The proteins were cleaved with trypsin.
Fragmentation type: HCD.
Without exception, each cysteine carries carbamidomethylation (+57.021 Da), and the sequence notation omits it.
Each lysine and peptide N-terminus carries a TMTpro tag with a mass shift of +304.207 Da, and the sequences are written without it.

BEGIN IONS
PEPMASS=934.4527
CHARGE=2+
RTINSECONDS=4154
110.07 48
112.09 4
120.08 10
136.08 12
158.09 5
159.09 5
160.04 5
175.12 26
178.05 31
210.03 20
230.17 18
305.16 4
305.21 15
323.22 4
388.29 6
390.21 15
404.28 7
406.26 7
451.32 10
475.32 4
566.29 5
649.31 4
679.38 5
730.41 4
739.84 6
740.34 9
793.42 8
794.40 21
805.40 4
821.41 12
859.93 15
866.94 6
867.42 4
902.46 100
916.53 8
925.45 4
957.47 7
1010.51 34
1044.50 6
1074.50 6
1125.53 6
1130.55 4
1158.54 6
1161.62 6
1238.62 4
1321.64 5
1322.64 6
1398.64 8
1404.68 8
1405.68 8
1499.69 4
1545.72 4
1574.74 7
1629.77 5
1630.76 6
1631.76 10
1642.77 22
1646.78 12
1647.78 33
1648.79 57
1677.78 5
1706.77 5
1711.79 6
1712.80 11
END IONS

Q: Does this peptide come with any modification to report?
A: Yes, namely oxidation on M8.

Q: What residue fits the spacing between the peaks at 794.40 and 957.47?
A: The two peaks differ by 163.07; this matches tyrosine (Y), residue mass 163.06.

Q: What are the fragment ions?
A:
902.46  precursor-CH4SO++
1010.51  y8-CH4SO
175.12  y1
794.40  b4
305.21  tag ion
136.08  imm. Y
120.08  imm. F
1398.64  y11-CH4SO
957.47  b5
406.26  b1
1074.50  y8
1125.53  y9-CH4SO
1158.54  b7
1044.50  b6
158.09  y1-NH3
566.29  b2
679.38  b3
1130.55  a7
112.09  imm. R-NH3
1238.62  y10-CH4SO
305.16  y2-NH3
925.45  precursor-H2O++

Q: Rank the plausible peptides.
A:
  TCLDYSNM[+15.9949]QLFR (confidence 0.99)